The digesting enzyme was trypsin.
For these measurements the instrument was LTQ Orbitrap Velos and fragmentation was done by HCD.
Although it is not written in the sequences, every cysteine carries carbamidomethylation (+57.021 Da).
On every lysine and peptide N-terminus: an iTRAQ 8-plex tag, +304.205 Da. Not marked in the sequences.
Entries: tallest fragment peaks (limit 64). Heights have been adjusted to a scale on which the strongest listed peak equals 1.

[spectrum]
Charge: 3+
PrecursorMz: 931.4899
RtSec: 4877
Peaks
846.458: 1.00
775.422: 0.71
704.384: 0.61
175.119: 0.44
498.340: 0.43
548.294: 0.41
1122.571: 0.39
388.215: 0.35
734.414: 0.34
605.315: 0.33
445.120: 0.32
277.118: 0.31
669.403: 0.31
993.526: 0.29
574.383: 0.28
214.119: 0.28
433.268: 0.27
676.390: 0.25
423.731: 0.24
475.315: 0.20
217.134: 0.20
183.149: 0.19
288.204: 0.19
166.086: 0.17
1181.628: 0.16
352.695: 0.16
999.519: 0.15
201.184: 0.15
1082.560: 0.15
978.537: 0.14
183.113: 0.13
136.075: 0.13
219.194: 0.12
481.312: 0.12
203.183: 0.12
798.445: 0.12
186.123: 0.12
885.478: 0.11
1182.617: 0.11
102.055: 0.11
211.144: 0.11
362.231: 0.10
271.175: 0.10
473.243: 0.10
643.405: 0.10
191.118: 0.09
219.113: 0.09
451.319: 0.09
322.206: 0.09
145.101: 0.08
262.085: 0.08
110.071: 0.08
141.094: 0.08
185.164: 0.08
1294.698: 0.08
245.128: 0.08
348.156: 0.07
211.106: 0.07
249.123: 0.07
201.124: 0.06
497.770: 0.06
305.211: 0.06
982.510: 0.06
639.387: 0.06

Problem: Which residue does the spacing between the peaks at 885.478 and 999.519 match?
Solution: Difference 114.041, in line with asparagine (N) (residue mass 114.043).

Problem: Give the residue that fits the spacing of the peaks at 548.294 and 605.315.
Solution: The gap equals 57.021 and corresponds to glycine (G), which has a residue mass of 57.021.

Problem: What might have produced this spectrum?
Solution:
- QDGVAAFEVNVIVM[+15.9949]NSEGNPILR: 0.99

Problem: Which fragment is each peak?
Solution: 102.055 = E immonium, 175.119 = y1, 183.149 = int(PI-CO), 186.123 = int(VN-CO), 191.118 = int(AF-CO), 211.144 = int(PI), 214.119 = int(VN), 219.113 = int(AF), 249.123 = int(FE-CO), 262.085 = int(M[+15.9949]N), 271.175 = y2-NH3, 277.118 = int(FE), 288.204 = y2, 305.211 = whole tag, 348.156 = int(AFE), 433.268 = b1, 481.312 = y4-NH3, 498.340 = y4, 548.294 = b2, 605.315 = b3, 669.403 = y6, 676.390 = a4, 704.384 = b4, 775.422 = b5, 798.445 = y7, 846.458 = b6, 885.478 = y8, 993.526 = b7, 999.519 = y9, 1082.560 = y10-CH4SO, 1122.571 = b8, 1181.628 = y11-CH4SO, 1182.617 = y11-CH4SO isotope, 1294.698 = y12-CH4SO